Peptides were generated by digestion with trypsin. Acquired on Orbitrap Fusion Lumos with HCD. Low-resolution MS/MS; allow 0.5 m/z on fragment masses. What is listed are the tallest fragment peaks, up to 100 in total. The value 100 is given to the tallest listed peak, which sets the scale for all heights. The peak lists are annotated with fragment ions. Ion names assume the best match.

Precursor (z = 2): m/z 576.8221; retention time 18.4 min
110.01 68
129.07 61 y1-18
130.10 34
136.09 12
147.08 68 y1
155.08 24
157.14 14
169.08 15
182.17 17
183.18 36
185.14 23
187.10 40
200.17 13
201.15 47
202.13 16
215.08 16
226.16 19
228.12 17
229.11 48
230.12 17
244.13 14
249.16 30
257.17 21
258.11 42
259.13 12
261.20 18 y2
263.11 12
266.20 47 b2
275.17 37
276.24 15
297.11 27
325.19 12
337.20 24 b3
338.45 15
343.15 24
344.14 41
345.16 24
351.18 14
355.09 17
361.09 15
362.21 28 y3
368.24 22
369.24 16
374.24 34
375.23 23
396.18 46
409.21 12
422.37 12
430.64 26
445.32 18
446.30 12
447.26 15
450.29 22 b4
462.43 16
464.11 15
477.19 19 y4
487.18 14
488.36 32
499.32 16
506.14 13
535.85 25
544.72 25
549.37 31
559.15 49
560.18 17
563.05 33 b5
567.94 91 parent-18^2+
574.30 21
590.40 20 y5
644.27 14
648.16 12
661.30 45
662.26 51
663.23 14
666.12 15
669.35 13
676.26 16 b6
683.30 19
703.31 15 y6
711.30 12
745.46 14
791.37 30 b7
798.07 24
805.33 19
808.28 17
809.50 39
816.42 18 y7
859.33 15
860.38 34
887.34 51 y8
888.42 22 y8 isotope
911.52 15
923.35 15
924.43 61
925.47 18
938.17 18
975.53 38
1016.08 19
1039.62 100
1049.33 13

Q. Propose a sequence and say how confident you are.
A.
1. HQALLLDTNK (confidence 0.99)

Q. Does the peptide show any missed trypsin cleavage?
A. No site was missed.

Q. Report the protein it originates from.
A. Centromere protein F (CENPF, P49454, Homo sapiens), residues 2710 to 2719.

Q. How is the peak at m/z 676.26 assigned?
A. The peak at m/z 676.26 comes from b6, that is, the first 6 residues (HQALLL), charge 1+.